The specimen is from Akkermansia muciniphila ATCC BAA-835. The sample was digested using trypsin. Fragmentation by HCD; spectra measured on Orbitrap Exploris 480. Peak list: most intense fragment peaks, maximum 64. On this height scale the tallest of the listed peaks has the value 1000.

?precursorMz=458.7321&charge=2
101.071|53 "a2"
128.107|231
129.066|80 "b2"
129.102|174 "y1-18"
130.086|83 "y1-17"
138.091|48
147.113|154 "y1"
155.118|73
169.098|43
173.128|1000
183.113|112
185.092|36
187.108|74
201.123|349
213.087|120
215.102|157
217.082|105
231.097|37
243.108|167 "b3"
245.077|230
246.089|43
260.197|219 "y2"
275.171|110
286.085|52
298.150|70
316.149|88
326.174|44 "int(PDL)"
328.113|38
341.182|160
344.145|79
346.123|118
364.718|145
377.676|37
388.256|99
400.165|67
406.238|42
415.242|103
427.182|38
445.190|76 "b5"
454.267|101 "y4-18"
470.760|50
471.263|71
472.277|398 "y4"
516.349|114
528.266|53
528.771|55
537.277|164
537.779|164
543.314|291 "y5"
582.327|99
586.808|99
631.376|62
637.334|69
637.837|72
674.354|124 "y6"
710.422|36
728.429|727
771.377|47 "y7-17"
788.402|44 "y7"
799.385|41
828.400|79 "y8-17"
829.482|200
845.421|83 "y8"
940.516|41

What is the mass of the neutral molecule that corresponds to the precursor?
First m/z − 1.00728, then × 2: 915.450 Da.

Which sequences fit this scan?
AGNMAPDLK (0.99)

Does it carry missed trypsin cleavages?
None present.

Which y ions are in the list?
y1, y2, y4, y5, y6, y7 and y8.

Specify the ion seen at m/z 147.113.
The signal at m/z 147.113 is annotated y1: the last residue (K), charge 1+.

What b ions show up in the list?
b2, b3 and b5.